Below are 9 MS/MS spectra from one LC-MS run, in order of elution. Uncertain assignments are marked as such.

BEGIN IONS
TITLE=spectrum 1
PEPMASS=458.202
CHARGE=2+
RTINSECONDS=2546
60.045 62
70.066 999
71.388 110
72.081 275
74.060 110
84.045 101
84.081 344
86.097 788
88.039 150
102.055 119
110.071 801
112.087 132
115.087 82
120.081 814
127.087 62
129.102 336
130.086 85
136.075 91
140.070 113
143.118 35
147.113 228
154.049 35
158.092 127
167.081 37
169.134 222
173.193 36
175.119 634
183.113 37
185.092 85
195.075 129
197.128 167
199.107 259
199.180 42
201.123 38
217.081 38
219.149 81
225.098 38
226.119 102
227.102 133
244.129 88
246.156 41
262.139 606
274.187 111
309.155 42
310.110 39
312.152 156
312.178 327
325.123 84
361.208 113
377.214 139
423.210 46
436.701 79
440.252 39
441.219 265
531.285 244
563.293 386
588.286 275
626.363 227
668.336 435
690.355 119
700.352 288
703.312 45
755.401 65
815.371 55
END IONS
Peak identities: 175.119 y(1) | 312.178 y(2) | 441.219 y(3) | 588.286 y(4) | 703.312 y(5) | 158.092 y(1)-17 | 423.210 y(3)-18 | 195.075 b(2)-18 | 84.045 a(1) | 185.092 a(2) | 74.060 Imm-T | 88.039 Imm-D | 102.055 Imm-E | 110.071 Imm-H | 112.087 Imm-R-17 | 120.081 Imm-F
Peptide: [-17.0265]-QTDFEHR (prob. 85%)
Modified residues: cyclisation to pyroglutamate on the N-terminus
Molecular formula: C39H54N12O14
Measured neutral mass: 914.389 Da

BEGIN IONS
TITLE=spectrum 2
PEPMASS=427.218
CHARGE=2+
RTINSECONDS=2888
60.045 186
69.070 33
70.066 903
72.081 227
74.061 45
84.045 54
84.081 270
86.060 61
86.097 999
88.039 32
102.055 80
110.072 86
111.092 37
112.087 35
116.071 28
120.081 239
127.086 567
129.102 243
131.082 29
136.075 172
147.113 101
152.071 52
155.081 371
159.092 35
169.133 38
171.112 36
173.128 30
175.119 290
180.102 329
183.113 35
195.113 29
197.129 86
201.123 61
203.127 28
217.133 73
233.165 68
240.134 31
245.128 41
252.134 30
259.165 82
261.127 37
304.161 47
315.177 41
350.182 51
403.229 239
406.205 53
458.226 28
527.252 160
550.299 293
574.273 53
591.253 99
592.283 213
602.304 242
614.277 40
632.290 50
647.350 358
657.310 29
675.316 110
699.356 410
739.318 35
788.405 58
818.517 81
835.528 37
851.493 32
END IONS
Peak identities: no assignments
Peptide: unknown
Measured neutral mass: 852.421 Da

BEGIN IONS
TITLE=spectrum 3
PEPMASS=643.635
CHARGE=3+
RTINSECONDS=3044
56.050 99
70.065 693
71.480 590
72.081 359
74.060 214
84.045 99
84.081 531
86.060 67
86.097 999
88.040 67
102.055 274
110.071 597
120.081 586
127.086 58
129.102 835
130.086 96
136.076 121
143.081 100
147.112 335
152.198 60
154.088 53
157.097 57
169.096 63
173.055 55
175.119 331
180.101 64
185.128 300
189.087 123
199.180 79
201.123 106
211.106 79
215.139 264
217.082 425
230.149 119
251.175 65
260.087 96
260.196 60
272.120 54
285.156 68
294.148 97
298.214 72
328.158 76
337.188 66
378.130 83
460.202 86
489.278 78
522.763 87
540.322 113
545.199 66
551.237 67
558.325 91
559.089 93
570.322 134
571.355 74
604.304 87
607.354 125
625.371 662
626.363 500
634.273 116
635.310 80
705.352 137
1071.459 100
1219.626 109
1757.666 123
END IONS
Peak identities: no assignments
Peptide: none found
Measured neutral mass: 1927.883 Da

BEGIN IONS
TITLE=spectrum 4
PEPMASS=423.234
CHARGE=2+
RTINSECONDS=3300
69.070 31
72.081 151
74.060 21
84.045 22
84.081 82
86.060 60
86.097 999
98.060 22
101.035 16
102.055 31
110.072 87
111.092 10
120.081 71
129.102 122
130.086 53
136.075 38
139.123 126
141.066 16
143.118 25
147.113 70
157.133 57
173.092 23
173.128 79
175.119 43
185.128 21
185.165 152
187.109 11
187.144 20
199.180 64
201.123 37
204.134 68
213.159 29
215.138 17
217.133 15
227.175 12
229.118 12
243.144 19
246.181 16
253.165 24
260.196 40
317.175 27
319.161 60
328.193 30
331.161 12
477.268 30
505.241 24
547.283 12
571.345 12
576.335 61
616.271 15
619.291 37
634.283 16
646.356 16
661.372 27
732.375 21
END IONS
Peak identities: 147.113 y(1) | 260.196 y(2) | 619.291 y(5) | 732.375 y(6) | 227.175 b(2) | 129.102 y(1)-18 | 130.086 y(1)-17 | 199.180 a(2) | 201.123 int(DL-28) | 229.118 int(DL) | 84.045 Imm-E-18 | 84.081 Imm-K-17 | 86.097 Imm-L/I | 102.055 Imm-E
Peptide: ILEDDLK (prob. 15%); alternatively LLEEDVK (prob. 10%)
Measured neutral mass: 844.453 Da

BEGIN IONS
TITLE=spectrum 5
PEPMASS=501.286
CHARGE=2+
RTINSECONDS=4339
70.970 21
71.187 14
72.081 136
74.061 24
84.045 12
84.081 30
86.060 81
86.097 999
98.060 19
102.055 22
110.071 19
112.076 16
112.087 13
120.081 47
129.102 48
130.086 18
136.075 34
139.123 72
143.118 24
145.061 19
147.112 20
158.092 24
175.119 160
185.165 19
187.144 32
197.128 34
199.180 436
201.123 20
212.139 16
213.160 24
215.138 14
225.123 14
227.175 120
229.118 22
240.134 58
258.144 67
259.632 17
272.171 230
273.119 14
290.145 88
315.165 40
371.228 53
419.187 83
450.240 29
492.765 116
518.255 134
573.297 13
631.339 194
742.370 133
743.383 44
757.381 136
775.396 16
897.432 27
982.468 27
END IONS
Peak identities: no assignments
Peptide: unidentified
Measured neutral mass: 1000.557 Da

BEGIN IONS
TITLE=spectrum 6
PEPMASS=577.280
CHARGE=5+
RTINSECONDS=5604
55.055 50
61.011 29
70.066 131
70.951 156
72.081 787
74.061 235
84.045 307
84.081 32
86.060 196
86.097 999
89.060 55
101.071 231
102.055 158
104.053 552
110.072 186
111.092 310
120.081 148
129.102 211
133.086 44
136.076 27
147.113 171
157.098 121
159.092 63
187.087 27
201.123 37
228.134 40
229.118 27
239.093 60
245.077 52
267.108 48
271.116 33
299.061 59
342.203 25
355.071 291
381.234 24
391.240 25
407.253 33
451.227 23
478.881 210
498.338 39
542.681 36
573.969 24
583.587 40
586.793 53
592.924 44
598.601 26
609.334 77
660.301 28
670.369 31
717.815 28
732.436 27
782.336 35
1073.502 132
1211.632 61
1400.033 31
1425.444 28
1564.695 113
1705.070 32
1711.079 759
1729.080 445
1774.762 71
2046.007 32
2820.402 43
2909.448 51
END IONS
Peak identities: 147.113 y(1) | 74.061 y(1)^2 | 391.240 y(3) | 732.436 y(6) | 267.108 b(2) | 271.116 b(4)^2 | 1073.502 b(9) | 586.793 b(10)^2 | 660.301 b(11)^2 | 717.815 b(12)^2 | 478.881 b(12)^3 | 782.336 b(13)^2 | 129.102 y(1)-18 | 1774.762 b(15)-18 | 201.123 int(DI-28) | 228.134 int(QV) | 229.118 int(DI) | 245.077 int(DE) | 342.203 int(DIL) | 70.066 Imm-P | 72.081 Imm-V | 84.045 Imm-E-18 | 84.081 Imm-K-17 | 86.097 Imm-L/I | 101.071 Imm-Q | 102.055 Imm-E | 104.053 Imm-M | 110.072 Imm-H
Peptide: HEHHPLHGQVM[+15.9949]DEQTMVQDILLMK (prob. 90%)
Modified residues: oxidation on M11
Molecular formula: C123H196N36O38S3
Protein match: Beta-galactosidase (lacZ, P00722)
Position in protein: 358-381
Measured neutral mass: 2881.364 Da

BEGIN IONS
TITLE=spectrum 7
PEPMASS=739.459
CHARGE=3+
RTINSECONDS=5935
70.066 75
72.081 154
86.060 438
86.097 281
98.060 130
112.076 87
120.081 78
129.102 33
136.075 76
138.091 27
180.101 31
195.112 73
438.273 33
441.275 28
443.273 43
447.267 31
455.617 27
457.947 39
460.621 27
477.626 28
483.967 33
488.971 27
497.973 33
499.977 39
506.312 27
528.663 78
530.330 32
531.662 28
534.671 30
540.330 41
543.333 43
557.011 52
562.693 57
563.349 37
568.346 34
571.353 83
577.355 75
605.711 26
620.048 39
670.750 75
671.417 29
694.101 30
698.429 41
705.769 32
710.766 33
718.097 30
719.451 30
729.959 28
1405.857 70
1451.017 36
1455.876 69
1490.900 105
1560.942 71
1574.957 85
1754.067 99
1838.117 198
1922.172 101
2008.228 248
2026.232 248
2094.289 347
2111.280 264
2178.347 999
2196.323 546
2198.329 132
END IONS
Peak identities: no assignments
Peptide: none found
Measured neutral mass: 2215.355 Da

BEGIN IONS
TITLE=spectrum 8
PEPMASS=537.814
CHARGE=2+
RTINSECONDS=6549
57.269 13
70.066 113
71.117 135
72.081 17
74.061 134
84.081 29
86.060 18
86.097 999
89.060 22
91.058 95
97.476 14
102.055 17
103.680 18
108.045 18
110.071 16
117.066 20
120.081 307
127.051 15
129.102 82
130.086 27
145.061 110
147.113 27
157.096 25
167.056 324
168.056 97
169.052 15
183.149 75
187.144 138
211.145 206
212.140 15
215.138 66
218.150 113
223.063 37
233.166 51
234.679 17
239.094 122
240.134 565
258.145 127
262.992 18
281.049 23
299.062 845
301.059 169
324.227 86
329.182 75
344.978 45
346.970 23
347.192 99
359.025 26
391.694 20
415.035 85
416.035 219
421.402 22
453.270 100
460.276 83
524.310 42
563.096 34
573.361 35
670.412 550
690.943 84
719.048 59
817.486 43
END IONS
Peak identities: no assignments
Peptide: none found
Measured neutral mass: 1073.613 Da

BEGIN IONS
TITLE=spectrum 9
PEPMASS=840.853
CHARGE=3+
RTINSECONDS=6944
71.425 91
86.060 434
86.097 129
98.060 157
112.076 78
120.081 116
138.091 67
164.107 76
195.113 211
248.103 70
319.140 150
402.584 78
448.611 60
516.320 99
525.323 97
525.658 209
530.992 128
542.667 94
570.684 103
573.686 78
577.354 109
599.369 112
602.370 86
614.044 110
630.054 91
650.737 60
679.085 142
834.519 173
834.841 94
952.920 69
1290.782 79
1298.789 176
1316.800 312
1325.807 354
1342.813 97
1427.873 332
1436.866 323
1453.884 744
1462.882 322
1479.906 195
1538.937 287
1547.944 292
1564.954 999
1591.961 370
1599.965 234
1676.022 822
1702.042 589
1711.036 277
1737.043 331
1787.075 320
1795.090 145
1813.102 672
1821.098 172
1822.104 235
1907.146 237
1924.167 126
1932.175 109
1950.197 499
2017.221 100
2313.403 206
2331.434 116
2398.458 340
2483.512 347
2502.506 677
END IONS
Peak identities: no assignments
Peptide: unknown
Measured neutral mass: 2519.537 Da

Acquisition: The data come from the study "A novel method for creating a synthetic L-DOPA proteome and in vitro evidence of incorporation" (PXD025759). Sample: Homo sapiens. The sample: strain: SH-SY5Y; material: cell lysate tryptic digest (pooled, untreated cells); treatment: tyrosinase conversion; dose: tyrosinase:peptide 10:1. The sample was digested using trypsin. Source instrument: Q Exactive.